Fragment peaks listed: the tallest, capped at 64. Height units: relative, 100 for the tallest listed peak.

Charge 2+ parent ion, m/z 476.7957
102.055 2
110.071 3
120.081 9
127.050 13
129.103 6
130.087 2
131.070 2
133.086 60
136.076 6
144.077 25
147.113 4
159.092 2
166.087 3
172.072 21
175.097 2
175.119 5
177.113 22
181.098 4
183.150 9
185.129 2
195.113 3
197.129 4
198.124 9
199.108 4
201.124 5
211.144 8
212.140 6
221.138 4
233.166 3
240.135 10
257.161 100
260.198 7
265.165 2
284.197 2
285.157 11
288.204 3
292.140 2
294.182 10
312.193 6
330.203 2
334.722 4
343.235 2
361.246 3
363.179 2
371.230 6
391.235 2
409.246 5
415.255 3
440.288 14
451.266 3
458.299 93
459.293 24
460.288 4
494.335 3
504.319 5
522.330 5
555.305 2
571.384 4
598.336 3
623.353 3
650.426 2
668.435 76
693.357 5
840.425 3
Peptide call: [+57.0215]-NIPIPTLK (0.90)
PTMs: carbamidomethylation on the N-terminus
Monoisotopic mass: 951.5753 Da
Precursor error: +1.6 ppm
Bond coverage: 7 of 7
Fragment ions: 129.103 [y1-H2O], 130.087 [y1-NH3], 144.077 [a1], 147.113 [y1], 172.072 [b1], 181.098 [int. PT-H2O], 183.150 [int. IP-CO], 199.108 [int. PT], 211.144 [int. IP], 221.138 [y4-NH3++], 257.161 [a2], 260.198 [y2], 285.157 [b2], 294.182 [int. IPT-H2O], 312.193 [int. IPT], 334.722 [y6++], 343.235 [y3-H2O], 361.246 [y3], 409.246 [int. PIPT], 440.288 [y4-H2O], 458.299 [y4], 522.330 [int. PIPTL], 571.384 [y5], 650.426 [y6-H2O], 668.435 [y6]

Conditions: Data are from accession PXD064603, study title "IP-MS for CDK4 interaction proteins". Sample organism: Homo sapiens. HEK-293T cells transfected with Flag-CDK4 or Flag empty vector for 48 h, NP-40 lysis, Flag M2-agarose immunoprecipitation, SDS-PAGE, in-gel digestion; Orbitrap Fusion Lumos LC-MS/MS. Sample details: strain: HEK-293T; material: cells; genotype: Flag-CDK4 overexpression; treatment: anti-Flag immunoprecipitation; time: 48 h after transfection; extract: Flag M2-agarose pull-down, SDS-PAGE. The sample was digested using trypsin. Acquisition details: instrument Orbitrap Fusion Lumos, fragmentation HCD.